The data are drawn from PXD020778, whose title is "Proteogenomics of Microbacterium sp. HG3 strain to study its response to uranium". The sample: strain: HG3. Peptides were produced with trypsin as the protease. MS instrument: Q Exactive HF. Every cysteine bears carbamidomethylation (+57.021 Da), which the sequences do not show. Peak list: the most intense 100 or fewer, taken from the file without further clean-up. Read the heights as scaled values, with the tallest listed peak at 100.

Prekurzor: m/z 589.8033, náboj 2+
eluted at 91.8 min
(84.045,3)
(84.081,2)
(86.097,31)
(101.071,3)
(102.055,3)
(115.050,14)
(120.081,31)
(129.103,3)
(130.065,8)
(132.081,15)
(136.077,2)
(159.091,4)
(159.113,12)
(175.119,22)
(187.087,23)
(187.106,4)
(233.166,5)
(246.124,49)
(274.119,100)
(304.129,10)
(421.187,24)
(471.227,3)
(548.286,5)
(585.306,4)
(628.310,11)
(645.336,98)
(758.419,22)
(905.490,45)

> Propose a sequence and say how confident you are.
SWFLPPFER (very high)

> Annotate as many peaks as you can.
y1 175.119, y4 548.286, y5 645.336, y6 758.419, y7 905.490, b2 274.119, b3 421.187, y5-NH3 628.310, a2 246.124, int. PPFE 471.227, Imm-E-H2O 84.045, Imm-L/I 86.097, Imm-E 102.055, Imm-F 120.081, Imm-W 159.091

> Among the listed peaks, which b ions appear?
b2 and b3.

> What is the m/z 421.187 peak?
That's b3 at m/z 421.187, in other words the first 3 residues (SWF), charge 1+.